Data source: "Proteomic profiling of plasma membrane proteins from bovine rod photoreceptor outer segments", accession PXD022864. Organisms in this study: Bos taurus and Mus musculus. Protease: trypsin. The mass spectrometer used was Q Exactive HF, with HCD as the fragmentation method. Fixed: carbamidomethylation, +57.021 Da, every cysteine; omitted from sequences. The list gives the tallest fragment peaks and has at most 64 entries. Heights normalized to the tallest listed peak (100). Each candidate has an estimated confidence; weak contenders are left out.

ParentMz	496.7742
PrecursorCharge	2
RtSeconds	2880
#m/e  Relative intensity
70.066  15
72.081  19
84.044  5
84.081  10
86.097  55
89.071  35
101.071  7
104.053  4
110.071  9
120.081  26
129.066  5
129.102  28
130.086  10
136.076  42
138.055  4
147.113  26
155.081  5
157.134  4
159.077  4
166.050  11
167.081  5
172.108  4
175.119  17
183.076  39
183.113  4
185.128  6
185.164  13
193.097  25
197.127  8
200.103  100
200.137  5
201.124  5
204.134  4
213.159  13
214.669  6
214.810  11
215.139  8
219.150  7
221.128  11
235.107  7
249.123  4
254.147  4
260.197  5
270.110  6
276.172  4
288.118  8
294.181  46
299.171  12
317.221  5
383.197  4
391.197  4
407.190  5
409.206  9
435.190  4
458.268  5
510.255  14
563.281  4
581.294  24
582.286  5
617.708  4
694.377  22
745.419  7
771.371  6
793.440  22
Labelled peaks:
  147.113 y1 +K
  294.181 y2 +F
  409.206 y3 +D
  510.255 y4 +T
  581.294 y5 +A
  694.377 y6 +I
  793.440 y7 +V
  200.103 b2 +AQ
  299.171 b3 +V
  129.102 y1-H2O
  130.086 y1-NH3
  276.172 y2-H2O
  391.197 y3-H2O
  563.281 y5-H2O
  183.076 b2-NH3
  172.108 a2
  157.134 internal-IA-CO
  185.128 internal-IA
  185.164 internal-VI-CO
  213.159 internal-VI
  270.110 internal-ATD-H2O
  288.118 internal-ATD
  435.190 internal-ATDF
  72.081 imm(V)
  84.044 imm(Q-NH3)
  84.081 imm(K-NH3)
  86.097 imm(L/I)
  101.071 imm(Q)
  120.081 imm(F)
Putative peptide: AQVIATDFK
Match confidence: 99%
Alternative assignments: none close
Mods: none; Elemental formula: C45H73N11O14; Calculated monoisotopic mass: 991.5338 Da; Precursor mass error: +0.0 ppm; Share of listed intensity explained: 64%; Cleavages seen: 7 of 8; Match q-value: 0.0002; Source protein: Phosphatidylinositol glycan anchor biosynthesis, class G (Pigg, D3Z3Y1); Protein positions: 781-789; Order not fixed by the main ion series: A1-Q2